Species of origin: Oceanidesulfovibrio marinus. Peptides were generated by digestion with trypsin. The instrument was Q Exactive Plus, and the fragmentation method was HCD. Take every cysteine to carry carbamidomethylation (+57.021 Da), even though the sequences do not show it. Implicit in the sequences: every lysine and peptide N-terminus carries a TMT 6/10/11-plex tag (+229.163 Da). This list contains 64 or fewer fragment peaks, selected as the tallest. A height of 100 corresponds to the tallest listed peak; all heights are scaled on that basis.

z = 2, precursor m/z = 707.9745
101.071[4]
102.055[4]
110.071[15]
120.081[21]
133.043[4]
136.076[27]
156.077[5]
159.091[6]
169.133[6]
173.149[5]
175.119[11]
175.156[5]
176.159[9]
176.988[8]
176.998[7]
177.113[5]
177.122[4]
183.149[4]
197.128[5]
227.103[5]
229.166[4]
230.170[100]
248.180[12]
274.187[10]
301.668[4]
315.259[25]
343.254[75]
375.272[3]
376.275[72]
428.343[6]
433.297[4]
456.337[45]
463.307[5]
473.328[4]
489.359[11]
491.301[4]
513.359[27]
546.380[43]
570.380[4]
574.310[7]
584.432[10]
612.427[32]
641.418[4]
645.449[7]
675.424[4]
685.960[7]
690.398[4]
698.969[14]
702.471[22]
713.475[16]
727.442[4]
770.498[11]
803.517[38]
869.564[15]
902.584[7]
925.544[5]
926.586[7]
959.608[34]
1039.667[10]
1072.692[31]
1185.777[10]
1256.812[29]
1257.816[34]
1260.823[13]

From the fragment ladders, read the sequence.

The neutral mass is 1413.934 Da for the 2+ precursor at m/z 707.9745.

Series: y; read from: C-terminus; start: water plus a proton (19.018):
y1 376.275: +357.257 = K(+229.16)
y2 489.359: +113.084 = L/I
y3 546.380: +57.021 = G
y4 645.449: +99.069 = V
y5 702.471: +57.022 = G
y6 803.517: +101.046 = T
y7 902.584: +99.067 = V
y8 959.608: +57.024 = G
y9 1072.692: +113.084 = L/I
Subtract the last y ion from the whole peptide (MH+): 342.25 = L/I with the terminal +229.16

Starting from a proton (1.007), the b series reads from the N-terminus:
b1 343.254: +342.247 = L/I with the terminal +229.16
b2 456.337: +113.083 = L/I
b3 513.359: +57.022 = G
b4 612.427: +99.068 = V
b5 713.475: +101.048 = T
b6 770.498: +57.023 = G
b7 869.564: +99.066 = V
b8 926.586: +57.022 = G
b9 1039.667: +113.081 = L/I
Beyond the last b ion, up to the whole peptide (MH+, less water): 357.26 = K(+229.16)

The matched sequence, LLGVTGVGLK, has a theoretical mass of 1413.932 Da. The ladders do not distinguish L from I.

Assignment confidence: 0.99
Peak annotations: tag ion = 230.170 | a1 = 315.259 | b1 = 343.254 | y1 = 376.275 | a2 = 428.343 | b2 = 456.337 | y2 = 489.359 | b3 = 513.359 | y3 = 546.380 | a4 = 584.432 | b4 = 612.427 | y4 = 645.449 | prec-18(2+) = 698.969 | y5 = 702.471 | b5 = 713.475 | b6 = 770.498 | y6 = 803.517 | b7 = 869.564 | y7 = 902.584 | b8 = 926.586 | y8 = 959.608 | b9 = 1039.667 | y9 = 1072.692